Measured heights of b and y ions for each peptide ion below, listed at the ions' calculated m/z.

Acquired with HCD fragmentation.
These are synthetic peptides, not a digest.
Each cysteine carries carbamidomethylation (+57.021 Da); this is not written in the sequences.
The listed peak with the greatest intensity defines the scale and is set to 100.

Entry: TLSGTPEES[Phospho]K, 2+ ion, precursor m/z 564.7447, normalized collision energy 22
{147.113, 3} "y_1"
{215.139, 53} "b_2"
{302.171, 7} "b_3"
{359.193, 1} "b_4"
{457.679, 8} "y_8^2"
{460.240, 5} "b_5"
{514.221, 4} "y_9^2"
{669.249, 21} "y_5"
{770.297, 3} "y_6"
{827.318, 11} "y_7"
{914.350, 100} "y_8"

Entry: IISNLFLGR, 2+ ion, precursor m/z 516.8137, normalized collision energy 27
{227.175, 22} "b_2"
{232.140, 4} "y_2"
{314.207, 3} "b_3"
{345.224, 5} "y_3"
{428.250, 3} "b_4"
{460.272, 2} "y_8^2"
{492.293, 16} "y_4"
{541.334, 2} "b_5"
{605.377, 6} "y_5"
{719.420, 8} "y_6"
{806.452, 100} "y_7"
{919.536, 8} "y_8"

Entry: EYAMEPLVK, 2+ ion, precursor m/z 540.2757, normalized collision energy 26
{147.113, 15} "y_1"
{246.181, 8} "y_2"
{293.113, 16} "b_2"
{358.704, 12} "y_6^2"
{359.265, 2} "y_3"
{364.150, 6} "b_3"
{394.223, 17} "y_7^2"
{456.318, 71} "y_4"
{475.754, 4} "y_8^2"
{585.361, 81} "y_5"
{716.401, 73} "y_6"
{787.438, 100} "y_7"
{950.502, 4} "y_8"

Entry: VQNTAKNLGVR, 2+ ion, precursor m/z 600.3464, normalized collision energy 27
{175.119, 10} "y_1"
{228.134, 59} "b_2"
{331.209, 10} "y_3"
{342.177, 11} "b_3"
{443.225, 8} "b_4"
{444.293, 3} "y_4"
{486.783, 56} "y_9^2"
{550.812, 49} "y_10^2"
{558.336, 22} "y_5"
{686.431, 27} "y_6"
{757.468, 32} "y_7"
{858.516, 29} "y_8"
{972.559, 100} "y_9"

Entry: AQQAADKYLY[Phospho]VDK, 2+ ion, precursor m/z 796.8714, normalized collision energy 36
{147.113, 49} "y_1"
{200.103, 100} "b_2"
{262.140, 66} "y_2"
{328.162, 49} "b_3"
{361.208, 29} "y_3"
{399.199, 22} "b_4"
{470.236, 7} "b_5"
{504.744, 3} "y_7^2"
{585.263, 3} "b_6"
{604.238, 64} "y_4"
{633.294, 7} "y_10^2"
{713.358, 3} "b_7"
{717.322, 44} "y_5"
{876.421, 14} "b_8"
{880.385, 51} "y_6"
{989.505, 14} "b_9"
{1008.480, 36} "y_7"
{1123.507, 21} "y_8"
{1194.544, 29} "y_9"
{1232.535, 8} "b_10"
{1265.581, 32} "y_10"
{1331.603, 3} "b_11"
{1446.630, 6} "b_12"

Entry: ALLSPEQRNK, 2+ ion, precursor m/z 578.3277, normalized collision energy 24
{147.113, 3} "y_1"
{185.128, 37} "b_2"
{261.156, 2} "y_2"
{298.213, 31} "b_3"
{385.245, 29} "b_4"
{386.209, 27} "y_6^2"
{429.725, 66} "y_7^2"
{486.267, 82} "y_8^2"
{542.809, 15} "y_9^2"
{545.315, 11} "y_4"
{611.340, 4} "b_6"
{771.411, 100} "y_6"
{858.443, 69} "y_7"
{971.527, 33} "y_8"